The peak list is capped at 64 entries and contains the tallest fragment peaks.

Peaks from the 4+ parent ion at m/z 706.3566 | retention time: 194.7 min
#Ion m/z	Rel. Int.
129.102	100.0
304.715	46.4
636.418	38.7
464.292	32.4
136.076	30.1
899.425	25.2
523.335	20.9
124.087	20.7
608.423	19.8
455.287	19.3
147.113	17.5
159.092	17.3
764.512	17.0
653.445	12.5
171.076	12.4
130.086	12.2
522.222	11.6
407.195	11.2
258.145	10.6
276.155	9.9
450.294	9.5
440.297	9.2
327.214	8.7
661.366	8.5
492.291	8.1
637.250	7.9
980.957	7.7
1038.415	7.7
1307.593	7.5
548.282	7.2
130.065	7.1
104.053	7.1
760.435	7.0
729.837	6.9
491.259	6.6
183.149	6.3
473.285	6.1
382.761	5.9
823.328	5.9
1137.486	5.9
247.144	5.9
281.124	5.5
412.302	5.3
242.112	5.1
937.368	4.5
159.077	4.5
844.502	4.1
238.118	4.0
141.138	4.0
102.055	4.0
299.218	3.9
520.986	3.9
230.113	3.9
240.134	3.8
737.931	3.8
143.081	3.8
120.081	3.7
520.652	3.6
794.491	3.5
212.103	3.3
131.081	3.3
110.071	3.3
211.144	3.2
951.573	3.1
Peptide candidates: {"RGILT(+79.97)LKYPIEHGIITNWDDMEK": 0.99}
Elemental formula: C124H197N32O39PS | Calculated mass: 2821.3874 Da | Matched intensity: 62% | Cleavages seen: 13 of 22 | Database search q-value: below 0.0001 | Measured neutral mass: 2821.397 Da
Fragment matches:
102.055 → imm E
104.053 → imm M
110.071 → imm H
129.102 → y1-18
130.086 → y1-17
136.076 → imm Y
147.113 → y1
159.092 → imm W
183.149 → PI-28 internal
211.144 → PI internal
258.145 → y2-18
276.155 → y2
299.218 → a3
327.214 → b3
382.761 → b7-98^2+
407.195 → y3
412.302 → a4
440.297 → b4
464.292 → b8-98^2+
522.222 → y4
523.335 → b5-98
636.418 → b6-98
637.250 → y5
729.837 → y12^2+
764.512 → b7-98
823.328 → y6
899.425 → y15^2+
937.368 → y7
980.957 → y16^2+
1038.415 → y8

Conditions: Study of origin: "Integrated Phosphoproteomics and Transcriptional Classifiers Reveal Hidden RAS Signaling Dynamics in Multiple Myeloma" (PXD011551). The biological material was derived from Homo sapiens. Recorded for this sample: health: multiple myeloma; strain: AMO-1; extract: phosphopeptide enrichment (Fe3+-IMAC). Digestion enzyme: trypsin. MS/MS on Q Exactive Plus, fragmentation by HCD.